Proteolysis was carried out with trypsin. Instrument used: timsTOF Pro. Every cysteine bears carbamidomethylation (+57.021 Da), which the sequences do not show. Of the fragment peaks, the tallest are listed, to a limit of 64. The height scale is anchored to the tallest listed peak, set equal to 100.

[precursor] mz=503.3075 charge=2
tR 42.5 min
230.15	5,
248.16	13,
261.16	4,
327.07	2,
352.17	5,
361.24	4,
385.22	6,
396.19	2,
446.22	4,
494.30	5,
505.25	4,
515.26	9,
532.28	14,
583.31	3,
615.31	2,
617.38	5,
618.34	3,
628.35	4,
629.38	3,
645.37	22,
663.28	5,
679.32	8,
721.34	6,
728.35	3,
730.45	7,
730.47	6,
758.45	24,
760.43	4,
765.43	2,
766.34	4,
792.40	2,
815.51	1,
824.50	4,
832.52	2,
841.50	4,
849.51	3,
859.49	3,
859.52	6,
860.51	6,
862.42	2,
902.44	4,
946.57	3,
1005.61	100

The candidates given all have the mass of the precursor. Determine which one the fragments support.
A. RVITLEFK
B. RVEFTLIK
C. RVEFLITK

Selected: C, RVEFLITK.

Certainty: 0.99
Assignments: 230.15 is y2-H2O | 248.16 is y2 | 361.24 is y3 | 385.22 is b3 | 494.30 is p-H2O^2 | 515.26 is b4-NH3 | 532.28 is b4 | 617.38 is a5 | 628.35 is b5-NH3 | 645.37 is b5 | 730.45 is a6 | 758.45 is b6 | 841.50 is b7-H2O | 849.51 is y7 | 859.49 is b7 | 1005.61 is p